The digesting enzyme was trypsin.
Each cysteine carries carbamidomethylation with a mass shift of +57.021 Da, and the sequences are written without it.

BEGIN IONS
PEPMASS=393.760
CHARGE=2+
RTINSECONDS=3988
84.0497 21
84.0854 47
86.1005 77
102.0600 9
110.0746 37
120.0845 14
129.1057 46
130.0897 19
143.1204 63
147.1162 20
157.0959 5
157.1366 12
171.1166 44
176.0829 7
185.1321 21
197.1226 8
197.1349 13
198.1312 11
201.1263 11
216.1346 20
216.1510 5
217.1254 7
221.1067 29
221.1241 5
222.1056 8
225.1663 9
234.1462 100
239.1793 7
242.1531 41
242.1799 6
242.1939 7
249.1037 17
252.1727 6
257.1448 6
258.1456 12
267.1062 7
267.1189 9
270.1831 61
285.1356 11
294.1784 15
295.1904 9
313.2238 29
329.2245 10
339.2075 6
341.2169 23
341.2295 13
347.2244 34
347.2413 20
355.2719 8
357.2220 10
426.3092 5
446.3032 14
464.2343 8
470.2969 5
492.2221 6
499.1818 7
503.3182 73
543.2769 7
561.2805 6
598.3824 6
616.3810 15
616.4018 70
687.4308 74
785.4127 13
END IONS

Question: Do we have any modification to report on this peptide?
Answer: Nope.

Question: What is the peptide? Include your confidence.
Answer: VALGVISK
Confidence: almost certain, 99%

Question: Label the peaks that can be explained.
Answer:
y_2	234.15
y_7	687.43
y_5	503.32
y_6	616.40
a_2	143.12
int(LGV)	270.18
y_3	347.22
a_4	313.22
b_4	341.22
y_2-H2O	216.13
y_4	446.30
y_3-H2O	329.22
y_6-H2O	598.38

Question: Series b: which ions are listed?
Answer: b4.